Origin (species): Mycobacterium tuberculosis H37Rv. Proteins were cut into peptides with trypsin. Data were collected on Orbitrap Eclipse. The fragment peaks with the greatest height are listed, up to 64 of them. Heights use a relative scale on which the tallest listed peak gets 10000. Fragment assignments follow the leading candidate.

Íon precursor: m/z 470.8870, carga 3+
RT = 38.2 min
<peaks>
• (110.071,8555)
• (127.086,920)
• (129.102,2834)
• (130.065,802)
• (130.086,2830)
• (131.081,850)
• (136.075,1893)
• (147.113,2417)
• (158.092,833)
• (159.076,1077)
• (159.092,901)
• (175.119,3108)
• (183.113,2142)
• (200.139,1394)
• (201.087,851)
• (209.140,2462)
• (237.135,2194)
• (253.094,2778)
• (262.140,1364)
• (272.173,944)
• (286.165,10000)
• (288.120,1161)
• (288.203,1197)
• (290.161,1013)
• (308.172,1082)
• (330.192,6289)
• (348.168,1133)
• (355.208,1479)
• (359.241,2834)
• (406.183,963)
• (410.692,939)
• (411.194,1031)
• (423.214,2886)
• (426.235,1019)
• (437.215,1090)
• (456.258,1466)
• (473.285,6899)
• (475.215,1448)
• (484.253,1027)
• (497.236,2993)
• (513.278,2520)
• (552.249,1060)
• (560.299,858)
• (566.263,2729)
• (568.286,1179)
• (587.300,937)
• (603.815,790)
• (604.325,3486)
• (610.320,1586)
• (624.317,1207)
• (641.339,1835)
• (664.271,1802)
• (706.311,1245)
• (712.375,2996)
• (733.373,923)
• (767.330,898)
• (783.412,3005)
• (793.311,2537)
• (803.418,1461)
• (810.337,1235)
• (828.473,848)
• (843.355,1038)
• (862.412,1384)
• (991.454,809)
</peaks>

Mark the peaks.
147.113 = y(1)+ | 706.311 = y(5)+ | 843.355 = y(6)+ | 552.249 = y(8)++ | 237.135 = b(2)+ | 308.172 = b(3)+ | 568.286 = b(5)+ | 410.692 = b(7)++ | 475.215 = b(8)++ | 129.102 = y(1)-H2O+ | 130.086 = y(1)-NH3+ | 290.161 = b(3)-H2O+ | 209.140 = a(2)+ | 110.071 = Imm-H | 136.075 = Imm-Y | 159.092 = Imm-W

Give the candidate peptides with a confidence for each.
HVAPYHDEWEK, probability 99%
Likely also present: QVSAEIAAQSAHAK (3+), giving 355.208 = y(3)+ | 513.278 = y(5)+ | 641.339 = y(6)+ | 712.375 = y(7)+ | 783.412 = y(8)+